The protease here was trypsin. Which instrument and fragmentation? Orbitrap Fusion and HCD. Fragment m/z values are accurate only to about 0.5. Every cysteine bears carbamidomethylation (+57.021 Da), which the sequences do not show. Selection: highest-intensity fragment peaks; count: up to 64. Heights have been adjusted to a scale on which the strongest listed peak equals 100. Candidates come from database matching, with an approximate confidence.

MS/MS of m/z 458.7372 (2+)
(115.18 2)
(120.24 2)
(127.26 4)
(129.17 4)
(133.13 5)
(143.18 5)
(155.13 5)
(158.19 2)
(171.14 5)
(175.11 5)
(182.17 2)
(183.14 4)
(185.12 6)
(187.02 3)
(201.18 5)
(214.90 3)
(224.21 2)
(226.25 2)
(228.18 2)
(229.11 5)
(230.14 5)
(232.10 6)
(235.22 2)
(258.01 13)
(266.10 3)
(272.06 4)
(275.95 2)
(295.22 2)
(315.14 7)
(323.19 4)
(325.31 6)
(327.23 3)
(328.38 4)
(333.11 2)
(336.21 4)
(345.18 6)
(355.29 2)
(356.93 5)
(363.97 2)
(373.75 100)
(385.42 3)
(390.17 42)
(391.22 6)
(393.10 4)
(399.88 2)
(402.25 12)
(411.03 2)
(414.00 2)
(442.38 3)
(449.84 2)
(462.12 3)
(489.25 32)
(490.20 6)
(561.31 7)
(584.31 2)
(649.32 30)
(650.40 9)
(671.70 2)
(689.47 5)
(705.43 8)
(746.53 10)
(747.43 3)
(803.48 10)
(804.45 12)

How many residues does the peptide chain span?
9 residues.

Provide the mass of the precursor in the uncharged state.
First m/z − 1.00728, then × 2: 915.460 Da.

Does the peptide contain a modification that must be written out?
None.

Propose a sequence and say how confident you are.
LGPCVGGTR
Estimated probability: 99%

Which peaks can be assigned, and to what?
y7++ (373.75) | y4 (390.17) | y5 (489.25) | y6 (649.32) | y8++ (402.25) | y7 (746.53) | y8 (803.48) | y6 isotope (650.40) | y3-H2O (315.14) | y4 isotope (391.22) | y5 isotope (490.20) | y1 (175.11) | a2 (143.18) | b2 (171.14) | y7 isotope (747.43) | y3 (333.11) | b6 (584.31)